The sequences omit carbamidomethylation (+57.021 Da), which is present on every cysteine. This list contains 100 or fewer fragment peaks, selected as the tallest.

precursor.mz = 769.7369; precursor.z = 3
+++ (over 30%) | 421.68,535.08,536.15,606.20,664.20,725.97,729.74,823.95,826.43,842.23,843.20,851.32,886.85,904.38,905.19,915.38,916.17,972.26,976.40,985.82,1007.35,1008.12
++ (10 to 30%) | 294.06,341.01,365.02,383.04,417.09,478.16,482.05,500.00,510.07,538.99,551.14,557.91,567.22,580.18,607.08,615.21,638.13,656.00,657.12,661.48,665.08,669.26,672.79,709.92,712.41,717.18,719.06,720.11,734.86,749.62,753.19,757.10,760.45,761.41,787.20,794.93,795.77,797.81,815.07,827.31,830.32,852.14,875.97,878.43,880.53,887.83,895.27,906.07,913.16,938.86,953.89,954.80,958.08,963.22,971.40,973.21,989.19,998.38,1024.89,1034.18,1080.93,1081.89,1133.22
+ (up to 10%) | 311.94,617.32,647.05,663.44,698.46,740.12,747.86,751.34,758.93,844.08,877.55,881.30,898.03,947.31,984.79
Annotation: 904.38 = y19²⁺, 535.08 = y5, 851.32 = b18²⁺, 886.85 = b19²⁺, 1007.35 = b22²⁺, 915.38 = b20²⁺, 972.26 = b21²⁺, 826.43 = y17²⁺, 606.20 = y6, 729.74 = b16²⁺, 365.02 = y3, 294.06 = y2, 794.93 = b17²⁺, 478.16 = y4, 669.26 = y13²⁺, 875.97 = y18²⁺, 672.79 = b15²⁺, 607.08 = y6 M+1
Best candidate: EEAAVGVGTVGSSEAIMLAGLAFK
Probability correct: 0.99
PTMs: none; Chemical formula: C101H167N25O34S; Error: +2.6 ppm; Cleavages seen: 12 of 23; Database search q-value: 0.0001; Stretches of unproven order: E1-V5, G8-G11, S12-A15, F23-K24

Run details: The protein sample was treated with trypsin for digestion. The peptide ions were fragmented by CID. Fragment m/z values are accurate only to about 0.5.